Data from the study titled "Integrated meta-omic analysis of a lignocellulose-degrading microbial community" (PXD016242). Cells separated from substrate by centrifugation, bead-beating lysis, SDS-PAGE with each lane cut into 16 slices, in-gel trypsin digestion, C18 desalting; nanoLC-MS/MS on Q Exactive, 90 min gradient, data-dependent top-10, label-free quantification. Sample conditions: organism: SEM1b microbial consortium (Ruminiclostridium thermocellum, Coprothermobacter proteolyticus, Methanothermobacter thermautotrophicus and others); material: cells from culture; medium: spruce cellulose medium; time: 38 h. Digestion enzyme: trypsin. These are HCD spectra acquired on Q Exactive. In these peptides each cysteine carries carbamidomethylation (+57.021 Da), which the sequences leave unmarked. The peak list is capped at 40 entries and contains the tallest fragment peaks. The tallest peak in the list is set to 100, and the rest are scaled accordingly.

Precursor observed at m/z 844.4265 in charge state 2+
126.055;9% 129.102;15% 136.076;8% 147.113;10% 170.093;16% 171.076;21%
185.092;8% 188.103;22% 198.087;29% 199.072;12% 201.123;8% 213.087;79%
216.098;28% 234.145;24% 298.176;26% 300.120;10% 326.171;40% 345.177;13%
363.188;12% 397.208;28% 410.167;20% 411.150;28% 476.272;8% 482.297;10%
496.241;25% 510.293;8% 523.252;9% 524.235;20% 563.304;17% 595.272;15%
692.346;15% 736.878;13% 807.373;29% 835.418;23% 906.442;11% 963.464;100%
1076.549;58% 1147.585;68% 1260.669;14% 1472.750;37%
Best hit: QSPDIALGVDESLESK - 0.99
Mods: none; Monoisotopic mass: 1686.8312 Da; Precursor error: +4.3 ppm; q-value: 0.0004; From protein: S-adenosylmethionine synthase (metK, B5Y952); Residues: 101-116; Observed mass: 1686.838 Da; Order not fixed by the main ion series: Q1-S2, P3-D4
Fragment annotation: 129.102 y1-H2O; 147.113 y1; 185.092 internal SP; 188.103 a2; 198.087 b2-H2O; 199.072 b2-NH3; 201.123 internal SL; 213.087 internal PD; 216.098 b2; 234.145 y2; 300.120 internal SPD; 326.171 internal PDI; 345.177 y3-H2O; 363.188 y3; 397.208 internal PDIA; 410.167 b4-H2O; 411.150 b4-NH3; 476.272 y4; 510.293 internal PDIAL; 523.252 b5-H2O; 524.235 b5-NH3; 563.304 y5; 595.272 b6-NH3; 692.346 y6; 736.878 y14^2; 807.373 y7; 835.418 parent-H2O^2; 906.442 y8; 963.464 y9; 1076.549 y10; 1147.585 y11; 1260.669 y12; 1472.750 y14